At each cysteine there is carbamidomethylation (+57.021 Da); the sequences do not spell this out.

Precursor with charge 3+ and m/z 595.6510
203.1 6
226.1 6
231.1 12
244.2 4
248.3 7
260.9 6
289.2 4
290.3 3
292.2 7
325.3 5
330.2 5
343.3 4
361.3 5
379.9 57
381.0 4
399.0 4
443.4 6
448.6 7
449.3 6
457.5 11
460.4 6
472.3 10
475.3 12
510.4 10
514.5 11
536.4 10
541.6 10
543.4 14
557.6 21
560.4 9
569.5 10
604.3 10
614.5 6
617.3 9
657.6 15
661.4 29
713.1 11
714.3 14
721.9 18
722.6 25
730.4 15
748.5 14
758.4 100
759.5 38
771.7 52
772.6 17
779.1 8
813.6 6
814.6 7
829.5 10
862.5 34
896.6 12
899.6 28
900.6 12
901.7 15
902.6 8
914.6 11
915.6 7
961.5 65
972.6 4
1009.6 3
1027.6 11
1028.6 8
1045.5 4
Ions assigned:
y4 475.3
y5 604.3
y6 661.4
y7 758.4
y7(2+) 379.9
y9 972.6
y10(2+) 536.4
y12(2+) 657.6
y13(2+) 721.9
y14(2+) 771.7
y15(3+) 557.6
b2 244.2
b3 343.3
b4 472.3
b6 714.3
b7 813.6
b8 914.6
b9 1027.6
b9(2+) 514.5
b14(2+) 748.5
y13-H2O(2+) 713.1
b2-H2O 226.1
b8-H2O 896.6
b9-H2O 1009.6
y7+i 759.5
b8+i 915.6
b9+i 1028.6
Proposed sequence: DKVELEVTLPGEGKDR (prob. 0.99)
Modifications: none
Molecular formula: C76H129N21O28
Calculated monoisotopic mass: 1783.9316 Da
Cleavages seen: 12 of 15
Protein match: Protein argonaute-2 (AGO2, Q9UKV8)
Position in protein: 111-126
Precursor neutral mass: 1783.931 Da

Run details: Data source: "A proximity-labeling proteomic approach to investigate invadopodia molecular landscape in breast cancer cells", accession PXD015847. Biological source: Homo sapiens. Sample conditions: strain: MDA-MB-231; material: cells; extract: avidin pulldown of biotinylated proteins. Proteolysis was carried out with trypsin. Instrument for these spectra: LTQ Orbitrap Velos. Fragments were measured at unit resolution, so match them within 0.5 m/z.